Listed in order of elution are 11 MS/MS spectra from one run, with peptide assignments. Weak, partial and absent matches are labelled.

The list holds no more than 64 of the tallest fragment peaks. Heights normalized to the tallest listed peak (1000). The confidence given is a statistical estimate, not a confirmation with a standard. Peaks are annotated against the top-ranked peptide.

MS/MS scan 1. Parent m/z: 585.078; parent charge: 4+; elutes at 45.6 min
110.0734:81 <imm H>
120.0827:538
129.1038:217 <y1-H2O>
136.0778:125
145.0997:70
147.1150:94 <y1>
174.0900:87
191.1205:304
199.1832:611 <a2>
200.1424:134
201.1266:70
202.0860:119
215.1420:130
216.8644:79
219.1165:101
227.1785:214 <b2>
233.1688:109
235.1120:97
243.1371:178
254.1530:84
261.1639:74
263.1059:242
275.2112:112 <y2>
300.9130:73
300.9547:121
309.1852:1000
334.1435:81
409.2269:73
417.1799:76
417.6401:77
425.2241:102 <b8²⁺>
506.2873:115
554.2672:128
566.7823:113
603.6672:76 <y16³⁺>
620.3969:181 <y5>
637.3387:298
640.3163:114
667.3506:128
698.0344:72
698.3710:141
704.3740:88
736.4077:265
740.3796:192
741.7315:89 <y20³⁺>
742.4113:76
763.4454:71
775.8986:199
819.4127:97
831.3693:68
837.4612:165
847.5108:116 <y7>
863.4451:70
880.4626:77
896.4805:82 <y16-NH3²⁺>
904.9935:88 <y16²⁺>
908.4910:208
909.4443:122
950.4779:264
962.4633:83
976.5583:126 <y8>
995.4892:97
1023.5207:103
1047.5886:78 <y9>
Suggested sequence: ILETAPHSPELTAENLTMIKK at M+1 0.90
Formula: C103H174N26O33S; Calculated monoisotopic mass: 2335.2457 Da; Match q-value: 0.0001; Precursor neutral mass: 2336.283 Da (M+1 peak)

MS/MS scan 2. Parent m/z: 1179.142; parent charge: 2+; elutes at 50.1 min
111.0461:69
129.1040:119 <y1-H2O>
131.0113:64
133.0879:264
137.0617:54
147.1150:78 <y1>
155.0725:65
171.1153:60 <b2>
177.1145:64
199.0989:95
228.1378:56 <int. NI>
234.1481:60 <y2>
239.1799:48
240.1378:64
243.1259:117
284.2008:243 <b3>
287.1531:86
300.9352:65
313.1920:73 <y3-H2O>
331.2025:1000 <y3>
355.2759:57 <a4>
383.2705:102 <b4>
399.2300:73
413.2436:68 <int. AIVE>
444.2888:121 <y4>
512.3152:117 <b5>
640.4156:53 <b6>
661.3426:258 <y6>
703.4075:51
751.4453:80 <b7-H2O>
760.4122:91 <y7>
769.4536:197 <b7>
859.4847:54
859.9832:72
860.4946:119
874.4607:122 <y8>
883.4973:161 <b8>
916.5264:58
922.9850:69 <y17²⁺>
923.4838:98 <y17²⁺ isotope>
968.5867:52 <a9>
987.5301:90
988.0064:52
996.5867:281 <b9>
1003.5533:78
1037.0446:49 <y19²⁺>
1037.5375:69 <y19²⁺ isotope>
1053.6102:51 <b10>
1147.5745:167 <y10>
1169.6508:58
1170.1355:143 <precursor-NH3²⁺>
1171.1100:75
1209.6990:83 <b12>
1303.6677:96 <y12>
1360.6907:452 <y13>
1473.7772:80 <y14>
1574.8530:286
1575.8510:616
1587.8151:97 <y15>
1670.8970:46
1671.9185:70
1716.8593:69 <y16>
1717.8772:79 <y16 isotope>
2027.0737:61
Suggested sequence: VAIVEKENIGGVC(+57.02)LNVGC(+57.02)IPSK at M+1 0.99
Formula: C101H174N28O32S2; Calculated monoisotopic mass: 2355.2290 Da; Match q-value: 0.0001; Protein match: Dihydrolipoyl dehydrogenase (lpdA, A0A7Z8G4T7); Position in protein: 35-56; Protein's organism: Carnobacterium divergens; Precursor neutral mass: 2356.269 Da (M+1 peak)

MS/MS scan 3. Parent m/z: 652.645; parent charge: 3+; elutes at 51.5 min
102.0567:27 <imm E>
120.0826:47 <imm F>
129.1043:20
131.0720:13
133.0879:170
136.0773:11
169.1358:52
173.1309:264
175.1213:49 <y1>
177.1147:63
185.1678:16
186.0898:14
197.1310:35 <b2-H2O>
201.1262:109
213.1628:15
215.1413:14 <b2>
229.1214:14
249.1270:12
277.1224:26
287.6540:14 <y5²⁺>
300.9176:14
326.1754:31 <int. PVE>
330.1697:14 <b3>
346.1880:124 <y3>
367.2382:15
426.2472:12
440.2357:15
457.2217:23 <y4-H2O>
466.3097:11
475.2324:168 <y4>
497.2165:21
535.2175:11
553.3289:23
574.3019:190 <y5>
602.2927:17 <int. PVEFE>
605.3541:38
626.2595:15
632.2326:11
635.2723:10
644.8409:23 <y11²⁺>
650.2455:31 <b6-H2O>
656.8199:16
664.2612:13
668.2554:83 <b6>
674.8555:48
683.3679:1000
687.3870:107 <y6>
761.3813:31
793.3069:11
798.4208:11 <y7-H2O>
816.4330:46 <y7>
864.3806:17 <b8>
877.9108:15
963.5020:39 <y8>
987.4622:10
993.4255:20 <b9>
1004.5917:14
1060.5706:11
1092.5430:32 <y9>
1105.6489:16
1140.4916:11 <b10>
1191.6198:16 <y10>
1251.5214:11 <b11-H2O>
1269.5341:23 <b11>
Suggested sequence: TLDEGQPVEFEIVEGNR + an aluminium ion in place of three protons (+23.958 Da) (site open) 0.90
Protein match: Cold-shock protein (RAK27_15985, A0AAW9K8N3); Position in protein: 40-56; Protein's organism: Carnobacterium maltaromaticum; Precursor neutral mass: 1954.913 Da

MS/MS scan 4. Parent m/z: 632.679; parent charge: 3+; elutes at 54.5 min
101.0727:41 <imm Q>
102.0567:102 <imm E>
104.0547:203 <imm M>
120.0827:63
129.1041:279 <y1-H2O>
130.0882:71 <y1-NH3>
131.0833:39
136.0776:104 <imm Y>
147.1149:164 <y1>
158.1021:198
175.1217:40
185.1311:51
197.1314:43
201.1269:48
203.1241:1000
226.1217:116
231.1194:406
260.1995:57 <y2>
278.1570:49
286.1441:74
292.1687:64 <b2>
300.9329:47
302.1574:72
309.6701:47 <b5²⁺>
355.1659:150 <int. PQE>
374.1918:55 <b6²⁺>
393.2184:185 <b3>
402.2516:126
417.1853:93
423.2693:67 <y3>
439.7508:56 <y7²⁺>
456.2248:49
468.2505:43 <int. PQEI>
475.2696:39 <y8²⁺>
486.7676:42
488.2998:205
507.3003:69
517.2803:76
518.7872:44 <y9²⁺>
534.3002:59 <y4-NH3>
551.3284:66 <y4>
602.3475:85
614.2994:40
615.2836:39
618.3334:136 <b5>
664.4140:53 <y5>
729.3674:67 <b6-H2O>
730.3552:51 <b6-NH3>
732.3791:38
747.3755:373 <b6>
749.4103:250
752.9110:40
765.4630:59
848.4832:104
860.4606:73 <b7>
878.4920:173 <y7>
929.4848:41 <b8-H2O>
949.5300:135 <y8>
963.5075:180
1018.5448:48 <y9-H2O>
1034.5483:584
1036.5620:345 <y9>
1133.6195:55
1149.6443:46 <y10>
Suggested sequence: KYTPQEISAMT(-18.01)LQYLK 0.30
Precursor neutral mass: 1895.015 Da

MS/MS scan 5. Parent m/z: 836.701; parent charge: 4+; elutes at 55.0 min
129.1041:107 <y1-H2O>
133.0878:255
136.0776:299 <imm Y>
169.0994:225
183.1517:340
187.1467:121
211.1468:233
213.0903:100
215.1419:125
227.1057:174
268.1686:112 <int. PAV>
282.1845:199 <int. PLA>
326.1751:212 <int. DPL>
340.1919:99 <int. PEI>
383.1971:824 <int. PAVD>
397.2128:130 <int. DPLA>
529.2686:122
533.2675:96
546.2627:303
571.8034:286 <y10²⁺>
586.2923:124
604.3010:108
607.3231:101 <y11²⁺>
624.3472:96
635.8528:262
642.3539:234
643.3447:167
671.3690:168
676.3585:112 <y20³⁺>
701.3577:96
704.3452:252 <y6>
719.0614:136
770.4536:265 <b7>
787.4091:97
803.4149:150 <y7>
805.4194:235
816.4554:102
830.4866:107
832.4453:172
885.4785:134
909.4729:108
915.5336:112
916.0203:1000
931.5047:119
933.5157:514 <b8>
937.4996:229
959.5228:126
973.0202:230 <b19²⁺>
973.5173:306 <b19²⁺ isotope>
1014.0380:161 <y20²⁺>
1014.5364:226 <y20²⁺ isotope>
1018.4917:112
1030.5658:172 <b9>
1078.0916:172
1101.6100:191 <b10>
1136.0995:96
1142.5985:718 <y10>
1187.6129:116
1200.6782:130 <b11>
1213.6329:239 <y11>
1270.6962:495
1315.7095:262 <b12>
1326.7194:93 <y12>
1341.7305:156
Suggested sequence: KLTEQGIYPAVDPLASSSSALAPEIVGAEHYK at M+2 0.90
Formula: C150H237N37O49; Calculated monoisotopic mass: 3340.7191 Da; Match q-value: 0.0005; Protein match: ATP synthase subunit beta (atpD, A0AAW8R8P2); Position in protein: 338-369; Protein's organism: Carnobacterium divergens; Precursor neutral mass: 3342.775 Da (M+2 peak)

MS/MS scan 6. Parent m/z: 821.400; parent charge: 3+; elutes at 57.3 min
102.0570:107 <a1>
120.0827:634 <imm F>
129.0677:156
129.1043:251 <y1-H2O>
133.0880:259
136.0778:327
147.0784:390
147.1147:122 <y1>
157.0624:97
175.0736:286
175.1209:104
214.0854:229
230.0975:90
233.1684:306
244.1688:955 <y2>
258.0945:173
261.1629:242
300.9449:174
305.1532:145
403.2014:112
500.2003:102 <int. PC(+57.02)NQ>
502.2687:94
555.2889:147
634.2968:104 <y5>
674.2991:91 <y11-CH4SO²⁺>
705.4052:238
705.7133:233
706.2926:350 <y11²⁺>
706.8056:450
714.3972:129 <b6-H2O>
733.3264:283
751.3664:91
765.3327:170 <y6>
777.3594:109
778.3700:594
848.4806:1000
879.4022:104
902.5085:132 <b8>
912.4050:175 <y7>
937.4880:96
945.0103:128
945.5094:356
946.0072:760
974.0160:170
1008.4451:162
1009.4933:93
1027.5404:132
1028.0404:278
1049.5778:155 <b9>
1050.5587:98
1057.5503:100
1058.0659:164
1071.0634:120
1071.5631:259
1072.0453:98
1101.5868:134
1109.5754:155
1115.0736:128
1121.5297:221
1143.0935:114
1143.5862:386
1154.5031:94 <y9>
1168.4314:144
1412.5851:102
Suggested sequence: EKDFVILGFPC(+57.02)NQFMM(+15.99)QDPK at M+2 0.85
Formula: C110H166N26O32S3; Calculated monoisotopic mass: 2459.1324 Da; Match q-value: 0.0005; Protein match: Glutathione peroxidase (CKN69_00690, A0A2R7ZY97); Position in protein: 53-72; Protein's organism: Carnobacterium divergens; Precursor neutral mass: 2461.178 Da (M+2 peak)

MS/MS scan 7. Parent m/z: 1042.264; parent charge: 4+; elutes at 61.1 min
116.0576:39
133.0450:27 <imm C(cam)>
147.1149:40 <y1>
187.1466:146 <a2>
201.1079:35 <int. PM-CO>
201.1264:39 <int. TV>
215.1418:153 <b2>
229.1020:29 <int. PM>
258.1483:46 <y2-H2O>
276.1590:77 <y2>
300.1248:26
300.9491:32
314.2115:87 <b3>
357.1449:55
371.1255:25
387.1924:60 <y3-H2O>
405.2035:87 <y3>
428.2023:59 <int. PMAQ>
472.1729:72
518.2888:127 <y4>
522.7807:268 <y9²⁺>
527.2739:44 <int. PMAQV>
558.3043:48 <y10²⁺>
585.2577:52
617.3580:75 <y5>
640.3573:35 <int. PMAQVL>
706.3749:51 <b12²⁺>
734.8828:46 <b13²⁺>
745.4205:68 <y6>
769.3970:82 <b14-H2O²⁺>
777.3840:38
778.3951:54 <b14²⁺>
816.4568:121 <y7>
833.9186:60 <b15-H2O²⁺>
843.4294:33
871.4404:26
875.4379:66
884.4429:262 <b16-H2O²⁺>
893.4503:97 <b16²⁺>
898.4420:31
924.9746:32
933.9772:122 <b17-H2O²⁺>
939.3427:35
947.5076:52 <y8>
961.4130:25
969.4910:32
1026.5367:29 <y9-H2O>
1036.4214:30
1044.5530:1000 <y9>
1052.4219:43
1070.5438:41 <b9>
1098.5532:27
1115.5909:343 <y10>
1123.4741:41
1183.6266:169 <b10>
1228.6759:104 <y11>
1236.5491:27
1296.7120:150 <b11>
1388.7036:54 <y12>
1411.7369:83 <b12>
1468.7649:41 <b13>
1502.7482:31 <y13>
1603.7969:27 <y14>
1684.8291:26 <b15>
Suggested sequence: TIVYNVNHEILDGSETVISGASC(+57.02)TTNC(+57.02)LAPMAQVLEEK at M+2 0.85 / TIVYNVNHEILDGSETVISGASC(+57.02)TTN(+0.98)C(+57.02)LAPMAQVLEEK at M+1 0.15
Deamidation and a 13C precursor both add about 1 Da.
Formula: C176H287N47O63S3; Calculated monoisotopic mass: 4162.9861 Da; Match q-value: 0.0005; Protein match: Glyceraldehyde-3-phosphate dehydrogenase (gap, A0A2R7ZY66); Position in protein: 129-166; Protein's organism: Carnobacterium divergens; Precursor neutral mass: 4165.027 Da (M+2 peak)

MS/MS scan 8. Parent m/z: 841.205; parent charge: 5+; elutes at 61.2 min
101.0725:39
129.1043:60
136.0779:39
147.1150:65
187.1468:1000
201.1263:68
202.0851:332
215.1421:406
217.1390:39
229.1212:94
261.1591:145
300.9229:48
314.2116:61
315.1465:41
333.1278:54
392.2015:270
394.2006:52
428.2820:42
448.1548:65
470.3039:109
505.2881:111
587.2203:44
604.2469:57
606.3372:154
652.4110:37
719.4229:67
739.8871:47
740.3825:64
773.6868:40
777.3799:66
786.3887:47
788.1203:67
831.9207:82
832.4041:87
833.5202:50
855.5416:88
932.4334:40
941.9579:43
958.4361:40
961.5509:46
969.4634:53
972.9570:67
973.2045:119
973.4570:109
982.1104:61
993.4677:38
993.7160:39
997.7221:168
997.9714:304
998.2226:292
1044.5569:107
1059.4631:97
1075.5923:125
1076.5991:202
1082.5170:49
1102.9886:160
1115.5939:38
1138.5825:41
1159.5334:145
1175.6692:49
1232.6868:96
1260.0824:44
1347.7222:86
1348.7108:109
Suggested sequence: no reliable match
Precursor neutral mass: 4200.989 Da

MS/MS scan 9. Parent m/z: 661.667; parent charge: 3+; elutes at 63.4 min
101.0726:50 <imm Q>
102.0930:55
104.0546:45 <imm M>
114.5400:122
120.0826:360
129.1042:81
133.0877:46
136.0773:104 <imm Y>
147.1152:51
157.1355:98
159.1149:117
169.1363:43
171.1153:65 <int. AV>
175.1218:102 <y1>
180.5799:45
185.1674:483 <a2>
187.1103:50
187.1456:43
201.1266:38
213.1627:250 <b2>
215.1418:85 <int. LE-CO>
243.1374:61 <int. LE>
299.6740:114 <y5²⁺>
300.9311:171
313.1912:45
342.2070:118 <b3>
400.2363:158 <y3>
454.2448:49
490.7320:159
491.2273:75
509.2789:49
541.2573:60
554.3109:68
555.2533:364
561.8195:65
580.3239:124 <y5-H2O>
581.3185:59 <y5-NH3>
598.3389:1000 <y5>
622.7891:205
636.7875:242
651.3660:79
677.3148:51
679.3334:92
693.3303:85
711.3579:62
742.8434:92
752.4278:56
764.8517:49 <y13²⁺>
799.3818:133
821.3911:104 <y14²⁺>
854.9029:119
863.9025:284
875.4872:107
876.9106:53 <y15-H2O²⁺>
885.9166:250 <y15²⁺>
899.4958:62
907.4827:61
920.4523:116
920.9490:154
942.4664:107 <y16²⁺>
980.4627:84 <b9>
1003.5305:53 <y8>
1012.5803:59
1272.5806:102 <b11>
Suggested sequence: VLELMAAVDEYIPTPQR, carrying a calcium ion in place of two protons (+37.947 Da) at an undetermined site 0.90
Precursor neutral mass: 1981.979 Da

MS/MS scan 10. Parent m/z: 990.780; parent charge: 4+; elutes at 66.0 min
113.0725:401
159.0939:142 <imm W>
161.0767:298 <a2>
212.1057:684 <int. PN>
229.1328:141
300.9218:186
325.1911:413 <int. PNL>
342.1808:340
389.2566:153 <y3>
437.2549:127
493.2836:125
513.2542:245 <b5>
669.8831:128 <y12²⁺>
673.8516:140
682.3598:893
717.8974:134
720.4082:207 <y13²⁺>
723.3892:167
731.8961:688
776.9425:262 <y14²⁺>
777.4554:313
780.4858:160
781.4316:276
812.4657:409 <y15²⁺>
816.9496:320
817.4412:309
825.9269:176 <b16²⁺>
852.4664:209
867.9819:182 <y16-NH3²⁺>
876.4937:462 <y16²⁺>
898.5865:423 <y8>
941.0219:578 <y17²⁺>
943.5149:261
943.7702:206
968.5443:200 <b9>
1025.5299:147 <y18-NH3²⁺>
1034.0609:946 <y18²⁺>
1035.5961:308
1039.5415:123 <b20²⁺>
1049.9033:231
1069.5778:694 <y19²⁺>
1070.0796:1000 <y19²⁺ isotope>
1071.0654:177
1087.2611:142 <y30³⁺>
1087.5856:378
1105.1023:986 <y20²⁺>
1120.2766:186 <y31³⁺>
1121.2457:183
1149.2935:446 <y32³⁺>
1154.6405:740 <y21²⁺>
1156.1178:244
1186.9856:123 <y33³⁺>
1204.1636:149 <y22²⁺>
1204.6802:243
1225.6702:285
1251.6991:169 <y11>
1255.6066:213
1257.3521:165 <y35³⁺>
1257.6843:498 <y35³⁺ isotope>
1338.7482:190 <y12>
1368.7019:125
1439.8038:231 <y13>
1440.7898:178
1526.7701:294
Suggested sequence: GMPNLSVIRPADGNEVVAAWEQAITSTDHPTVLVLTR at M+2 0.95
Formula: C173H281N49O55S; Calculated monoisotopic mass: 3957.0418 Da; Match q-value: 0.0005; Protein match: Transketolase (tkt, A0AAW8R8E8); Position in protein: 483-519; Protein's organism: Carnobacterium divergens; Precursor neutral mass: 3959.091 Da (M+2 peak)

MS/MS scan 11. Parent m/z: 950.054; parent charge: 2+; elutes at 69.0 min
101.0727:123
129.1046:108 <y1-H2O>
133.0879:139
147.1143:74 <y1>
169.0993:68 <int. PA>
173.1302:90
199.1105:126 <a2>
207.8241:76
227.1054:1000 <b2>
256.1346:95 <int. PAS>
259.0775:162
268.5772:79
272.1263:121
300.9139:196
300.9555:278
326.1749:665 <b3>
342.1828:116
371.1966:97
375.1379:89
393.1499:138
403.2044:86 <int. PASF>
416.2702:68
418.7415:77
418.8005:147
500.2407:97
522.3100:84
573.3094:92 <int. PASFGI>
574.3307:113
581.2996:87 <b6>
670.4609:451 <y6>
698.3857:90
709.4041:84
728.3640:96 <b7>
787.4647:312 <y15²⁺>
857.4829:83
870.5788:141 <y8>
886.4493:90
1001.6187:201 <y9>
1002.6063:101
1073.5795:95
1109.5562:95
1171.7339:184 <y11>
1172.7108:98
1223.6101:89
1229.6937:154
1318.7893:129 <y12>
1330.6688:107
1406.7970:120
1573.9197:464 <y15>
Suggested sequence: PEVPASFGIMSIPTLLVK 0.90
Formula: C89H147N19O24S; Calculated monoisotopic mass: 1898.0587 Da; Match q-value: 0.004; Protein match: Thioredoxin (trxA, A0A2R8A1R7); Position in protein: 60-77; Protein's organism: Carnobacterium divergens; Precursor neutral mass: 1898.093 Da

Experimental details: Recorded for this sample: material: bacterial cells; medium: meat simulation medium; time: exponential growth phase. Digest: trypsin. Precursors were fragmented using HCD; instrument: Q Exactive HF-X.